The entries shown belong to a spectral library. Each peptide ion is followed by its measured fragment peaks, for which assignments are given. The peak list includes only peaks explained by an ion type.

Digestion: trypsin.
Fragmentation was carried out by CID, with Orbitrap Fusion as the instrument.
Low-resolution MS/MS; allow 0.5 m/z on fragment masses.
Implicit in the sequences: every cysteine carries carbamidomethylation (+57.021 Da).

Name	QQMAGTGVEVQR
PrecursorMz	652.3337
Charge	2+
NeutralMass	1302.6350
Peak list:
240.12/0.03 <b(2)-NH3>,
303.24/0.04 <y(2)>,
371.12/0.10 <b(3)-NH3>,
372.11/0.01 <b(3)-NH3 isotope>,
402.31/0.06 <y(3)>,
442.16/0.07 <b(4)-NH3>,
443.19/0.02 <b(4)-NH3 isotope>,
499.18/0.03 <b(5)-NH3>,
524.39/0.05 <y(10)²⁺>,
531.28/0.17 <y(4)>,
532.26/0.03 <y(4) isotope>,
600.31/0.07 <b(6)-NH3>,
601.23/0.02 <b(6)-NH3 isotope>,
617.35/0.02 <b(6)>,
630.39/0.03 <y(5)>,
643.41/1.00 <parent-H2O²⁺>,
687.38/0.16 <y(6)>,
688.45/0.04 <y(6) isotope>,
756.32/0.05 <b(8)-NH3>,
757.34/0.02 <b(8)-NH3 isotope>,
788.47/0.05 <y(7)>,
789.43/0.02 <y(7) isotope>,
845.45/0.16 <y(8)>,
846.49/0.05 <y(8) isotope>,
916.51/0.08 <y(9)>,
917.45/0.03 <y(9) isotope>,
1047.55/0.06 <y(10)>,
1048.54/0.02 <y(10) isotope>
$$$$
Match probability: 99%